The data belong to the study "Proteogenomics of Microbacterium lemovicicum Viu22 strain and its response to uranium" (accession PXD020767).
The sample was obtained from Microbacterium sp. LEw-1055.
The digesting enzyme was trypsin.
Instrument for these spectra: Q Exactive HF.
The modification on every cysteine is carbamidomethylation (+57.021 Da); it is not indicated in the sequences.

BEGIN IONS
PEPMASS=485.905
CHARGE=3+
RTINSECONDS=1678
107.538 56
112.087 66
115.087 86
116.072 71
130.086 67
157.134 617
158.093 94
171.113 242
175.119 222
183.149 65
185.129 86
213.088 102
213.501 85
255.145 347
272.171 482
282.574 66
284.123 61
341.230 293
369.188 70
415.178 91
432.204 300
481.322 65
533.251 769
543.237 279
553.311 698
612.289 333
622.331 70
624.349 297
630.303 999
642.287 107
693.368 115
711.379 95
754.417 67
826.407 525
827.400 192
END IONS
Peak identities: 175.12 [y_1], 272.17 [y_2], 432.20 [y_3], 533.25 [y_4], 630.30 [y_5], 185.13 [b_2], 341.23 [b_3], 553.31 [b_5], 624.35 [b_6], 711.38 [b_7], 826.41 [b_8], 158.09 [y_1-NH3], 255.15 [y_2-NH3], 415.18 [y_3-NH3], 612.29 [y_5-H2O], 693.37 [b_7-H2O], 157.13 [a_2], 213.09 [internal PD], 284.12 [internal PDA], 369.19 [internal RPD], 112.09 [immonium R-NH3]
Potential peptides:
  ALRPDASDPTCPR, 0.99
Elemental formula: C59H98N20O21S
Theoretical neutral mass: 1454.6936 Da
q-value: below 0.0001
Neutral mass: 1454.693 Da
Order not shown by the fragments: A1-L2, P4-D5